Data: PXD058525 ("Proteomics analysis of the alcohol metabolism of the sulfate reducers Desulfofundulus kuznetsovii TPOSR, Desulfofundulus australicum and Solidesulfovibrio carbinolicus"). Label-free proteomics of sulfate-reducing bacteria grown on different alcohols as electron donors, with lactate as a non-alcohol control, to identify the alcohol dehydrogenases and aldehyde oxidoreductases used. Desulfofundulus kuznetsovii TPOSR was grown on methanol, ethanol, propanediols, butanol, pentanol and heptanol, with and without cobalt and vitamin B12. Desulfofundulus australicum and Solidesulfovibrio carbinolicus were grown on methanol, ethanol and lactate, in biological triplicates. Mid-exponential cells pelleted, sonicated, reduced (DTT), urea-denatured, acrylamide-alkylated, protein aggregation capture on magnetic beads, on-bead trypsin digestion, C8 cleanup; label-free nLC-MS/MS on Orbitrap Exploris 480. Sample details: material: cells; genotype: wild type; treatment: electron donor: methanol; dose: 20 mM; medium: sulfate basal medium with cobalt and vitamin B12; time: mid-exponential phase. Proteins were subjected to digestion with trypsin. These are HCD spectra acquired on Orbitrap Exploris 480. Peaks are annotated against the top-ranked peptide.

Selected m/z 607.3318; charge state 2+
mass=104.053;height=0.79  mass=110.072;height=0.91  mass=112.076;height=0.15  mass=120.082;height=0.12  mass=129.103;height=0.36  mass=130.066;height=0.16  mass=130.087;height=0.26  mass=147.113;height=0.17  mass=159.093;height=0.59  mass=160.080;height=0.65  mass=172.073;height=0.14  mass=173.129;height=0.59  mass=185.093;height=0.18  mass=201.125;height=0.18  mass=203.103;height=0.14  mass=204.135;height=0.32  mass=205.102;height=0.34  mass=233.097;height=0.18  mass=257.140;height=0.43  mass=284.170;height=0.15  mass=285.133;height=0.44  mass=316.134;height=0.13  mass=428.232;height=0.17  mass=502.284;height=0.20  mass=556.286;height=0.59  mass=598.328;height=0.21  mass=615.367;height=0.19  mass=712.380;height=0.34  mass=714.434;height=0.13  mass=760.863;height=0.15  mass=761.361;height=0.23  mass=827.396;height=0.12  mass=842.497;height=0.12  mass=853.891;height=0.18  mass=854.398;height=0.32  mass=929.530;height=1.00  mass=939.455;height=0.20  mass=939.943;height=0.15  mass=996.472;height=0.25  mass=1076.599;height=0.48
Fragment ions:
104.053  imm(M)
110.072  imm(H)
120.082  imm(F)
257.140  a_2
285.133  b_2
502.284  y_4
598.328  precursor-H2O 2+
615.367  y_5
712.380  b_6
714.434  y_6
842.497  y_7
929.530  y_8
1076.599  y_9
Possible peptides: {"HFSQVLPMVR": "firm, 99%"}
Modified residues: none; Mass error: +4.4 ppm; Explained intensity: 43%; Backbone bonds with an ion: 6 of 9; Source protein: Uncharacterized protein (C3Y92_04575, A0A4P6HIC2); Protein positions: 48-57